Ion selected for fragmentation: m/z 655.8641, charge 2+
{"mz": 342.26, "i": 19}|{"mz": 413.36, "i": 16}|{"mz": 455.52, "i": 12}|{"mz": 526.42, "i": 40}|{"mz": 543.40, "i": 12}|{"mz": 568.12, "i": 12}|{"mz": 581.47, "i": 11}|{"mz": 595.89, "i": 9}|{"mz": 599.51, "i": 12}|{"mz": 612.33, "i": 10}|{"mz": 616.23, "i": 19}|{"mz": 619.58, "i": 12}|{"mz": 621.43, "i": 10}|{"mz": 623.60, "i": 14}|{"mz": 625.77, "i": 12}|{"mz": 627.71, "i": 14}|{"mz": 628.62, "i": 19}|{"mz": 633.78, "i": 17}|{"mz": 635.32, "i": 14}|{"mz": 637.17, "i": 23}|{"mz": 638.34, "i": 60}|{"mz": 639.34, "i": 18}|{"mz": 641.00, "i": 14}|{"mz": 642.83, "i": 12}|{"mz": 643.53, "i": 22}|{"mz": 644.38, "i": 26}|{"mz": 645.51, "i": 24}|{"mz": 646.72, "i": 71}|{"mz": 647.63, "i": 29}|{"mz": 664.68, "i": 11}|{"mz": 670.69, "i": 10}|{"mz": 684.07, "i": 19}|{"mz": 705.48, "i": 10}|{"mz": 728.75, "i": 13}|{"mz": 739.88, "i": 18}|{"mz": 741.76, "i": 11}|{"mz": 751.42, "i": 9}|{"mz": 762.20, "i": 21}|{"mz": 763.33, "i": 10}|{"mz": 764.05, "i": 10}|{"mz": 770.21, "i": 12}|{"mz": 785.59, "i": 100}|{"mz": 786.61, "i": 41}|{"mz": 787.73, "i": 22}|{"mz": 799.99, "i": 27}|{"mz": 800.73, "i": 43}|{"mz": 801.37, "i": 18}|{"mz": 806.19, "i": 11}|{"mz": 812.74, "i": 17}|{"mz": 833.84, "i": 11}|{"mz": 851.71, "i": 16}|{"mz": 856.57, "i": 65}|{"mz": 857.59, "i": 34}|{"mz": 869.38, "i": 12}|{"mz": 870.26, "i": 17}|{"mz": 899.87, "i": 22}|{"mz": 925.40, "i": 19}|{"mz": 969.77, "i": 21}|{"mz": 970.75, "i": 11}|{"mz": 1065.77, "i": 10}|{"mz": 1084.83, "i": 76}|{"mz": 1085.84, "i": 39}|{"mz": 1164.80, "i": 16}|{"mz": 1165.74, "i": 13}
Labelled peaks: 638.34 [y(5)], 785.59 [y(6)], 856.57 [y(7)], 969.77 [y(8)], 1084.83 [y(9)], 599.51 [y(10)^2], 342.26 [b(3)], 455.52 [b(4)], 526.42 [b(5)], 1065.77 [b(9)], 1164.80 [b(10)], 621.43 [y(5)-NH3], 646.72 [parent-H2O^2], 639.34 [y(5) M+1], 786.61 [y(6) M+1], 857.59 [y(7) M+1], 970.75 [y(8) M+1], 1085.84 [y(9) M+1], 1165.74 [b(10) M+1]
Top hit: LLDLAFNFMVK
P(correct): 99%
Alternatives: none found
Mods: none | Chemical formula: C63H99N13O15S | Error: +2.5 ppm | Matched intensity: 48% | Bonds covered: 8 of 10 | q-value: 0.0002 | Precursor neutral mass: 1309.714 Da

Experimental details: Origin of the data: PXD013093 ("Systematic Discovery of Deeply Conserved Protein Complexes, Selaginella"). Organism: Selaginella moellendorffii. Proteins were cut into peptides with trypsin. The instrument was Orbitrap Fusion Lumos. Fragments were measured at unit resolution, so match them within 0.5 m/z.